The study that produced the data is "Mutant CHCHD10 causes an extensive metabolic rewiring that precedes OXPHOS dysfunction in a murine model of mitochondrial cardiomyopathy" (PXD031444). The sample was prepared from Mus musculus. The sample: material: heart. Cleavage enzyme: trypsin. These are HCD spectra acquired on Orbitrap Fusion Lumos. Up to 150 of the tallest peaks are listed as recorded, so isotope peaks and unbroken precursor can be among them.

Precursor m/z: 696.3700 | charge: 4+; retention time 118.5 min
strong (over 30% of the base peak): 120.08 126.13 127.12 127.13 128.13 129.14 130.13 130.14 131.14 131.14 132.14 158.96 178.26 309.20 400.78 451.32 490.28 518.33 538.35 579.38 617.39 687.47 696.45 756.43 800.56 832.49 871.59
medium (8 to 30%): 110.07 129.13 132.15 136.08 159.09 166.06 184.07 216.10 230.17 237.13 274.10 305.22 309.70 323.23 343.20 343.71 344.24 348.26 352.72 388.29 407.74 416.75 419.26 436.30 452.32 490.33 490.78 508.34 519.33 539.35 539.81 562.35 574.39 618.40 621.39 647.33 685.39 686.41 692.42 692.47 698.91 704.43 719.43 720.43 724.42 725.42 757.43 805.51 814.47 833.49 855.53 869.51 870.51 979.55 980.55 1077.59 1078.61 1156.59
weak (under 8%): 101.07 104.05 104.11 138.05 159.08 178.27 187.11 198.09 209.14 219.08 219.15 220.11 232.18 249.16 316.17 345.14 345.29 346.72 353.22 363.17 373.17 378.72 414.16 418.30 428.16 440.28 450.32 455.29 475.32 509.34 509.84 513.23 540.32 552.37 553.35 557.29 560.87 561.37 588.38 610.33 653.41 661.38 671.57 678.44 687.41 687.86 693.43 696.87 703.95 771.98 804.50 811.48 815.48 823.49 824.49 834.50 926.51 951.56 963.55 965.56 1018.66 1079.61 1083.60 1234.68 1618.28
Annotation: [(451.32, "y1"), (538.35, "y2"), (685.39, "y3"), (343.20, "y3++"), (756.43, "y4"), (378.72, "y4++"), (869.51, "y5"), (1083.60, "y7"), (419.26, "b1"), (518.33, "b2"), (617.39, "b3"), (704.43, "b4"), (832.49, "b5"), (979.55, "b6"), (621.39, "y3-CH4SO"), (692.42, "y4-CH4SO"), (346.72, "y4-CH4SO++"), (805.51, "y5-CH4SO"), (951.56, "y6-NH3"), (814.47, "b5-H2O"), (1234.68, "b9-H2O"), (490.33, "a2"), (274.10, "internal SAD"), (345.14, "internal ASAD"), (363.17, "internal SQF"), (373.17, "internal SADV"), (101.07, "immonium Q"), (104.05, "immonium M"), (120.08, "immonium F"), (305.22, "intact tag"), (126.13, "tag reporter"), (127.12, "tag reporter"), (127.13, "tag reporter"), (128.13, "tag reporter"), (129.13, "tag reporter"), (129.14, "tag reporter"), (130.13, "tag reporter"), (130.14, "tag reporter"), (131.14, "tag reporter"), (131.14, "tag reporter"), (132.14, "tag reporter"), (132.15, "tag reporter"), (452.32, "y1 iso1"), (519.33, "b2 iso1"), (539.35, "y2 iso1"), (618.40, "b3 iso1"), (693.43, "y4-CH4SO iso1"), (757.43, "y4 iso1"), (815.48, "b5-H2O iso1"), (833.49, "b5 iso1"), (834.50, "b5 iso2"), (870.51, "y5 iso1"), (980.55, "b6 iso1")]
Hits:
#1 (+304.21)-NVVSQFVSSMSASADVLAM(+15.99)SK(+304.21)	99%
Mods: a TMTpro tag on the N-terminus, oxidation on M19 and a TMTpro tag on K21
Matched intensity: 52%
Cleavages seen: 12 of 20
From protein: Cytochrome b-c1 complex subunit Rieske, mitochondrial (Uqcrfs1, Q9CR68)
Taxon: Mus musculus
Observed mass: 2781.451 Da
Residues whose order the peaks leave open: V7-A14, D15-V16
Likely co-fragmented peptide: (+304.21)-GLVLIAFSQYLQK(+304.21) (3+), giving b2 475.32, b3 574.39, y2 579.38, b4 687.47, y3 692.47, b5 800.56, y4 855.53, b6 871.59, b7 1018.66